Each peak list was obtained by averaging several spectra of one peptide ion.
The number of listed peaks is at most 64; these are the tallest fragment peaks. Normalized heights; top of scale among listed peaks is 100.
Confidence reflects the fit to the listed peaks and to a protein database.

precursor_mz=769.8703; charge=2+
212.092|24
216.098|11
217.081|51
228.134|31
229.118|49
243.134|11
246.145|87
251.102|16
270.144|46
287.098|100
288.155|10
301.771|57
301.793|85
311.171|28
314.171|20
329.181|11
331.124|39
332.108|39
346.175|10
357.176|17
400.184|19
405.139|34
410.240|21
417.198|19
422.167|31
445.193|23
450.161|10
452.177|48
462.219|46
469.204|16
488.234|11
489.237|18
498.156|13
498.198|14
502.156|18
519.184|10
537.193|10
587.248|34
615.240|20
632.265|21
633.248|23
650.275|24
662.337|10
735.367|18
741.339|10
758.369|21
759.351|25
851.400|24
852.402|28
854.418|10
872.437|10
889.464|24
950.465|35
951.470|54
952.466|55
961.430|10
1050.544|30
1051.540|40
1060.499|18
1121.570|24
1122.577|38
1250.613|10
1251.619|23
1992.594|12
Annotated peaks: y2-H2O+ (228.134), y2-NH3+ (229.118), y2+ (246.145), int TVS-H2O (270.144), b3+ (287.098), int TVS (288.155), int LNT-H2O (311.171), int LNT (329.181), int SEN (331.124), y3-H2O+ (357.176), int TVSE (417.198), a4+ (422.167), y4-NH3+ (445.193), b4+ (450.161), y4+ (462.219), b5-H2O+ (519.184), b5+ (537.193), b6-H2O+ (632.265), b6-NH3+ (633.248), b6+ (650.275), y6+ (662.337), y7-H2O+ (758.369), y7-NH3+ (759.351), y8-NH3+ (872.437), y8+ (889.464), b9-NH3+ (961.430), b10-NH3+ (1060.499)
Putative peptide: GNDYSILNTVSENL (prob. 99%)
Chemical formula: C65H103N17O26
Calculated monoisotopic mass: 1537.7260 Da
Share of listed intensity explained: 43%
From protein: Argininosuccinate synthase (argG, P0A6E4)
Residues whose order the peaks leave open: G1-D3, L7-N8, T9-V10, S11-E12, N13-L14

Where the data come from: Sample from Escherichia coli. Dissociation method: HCD.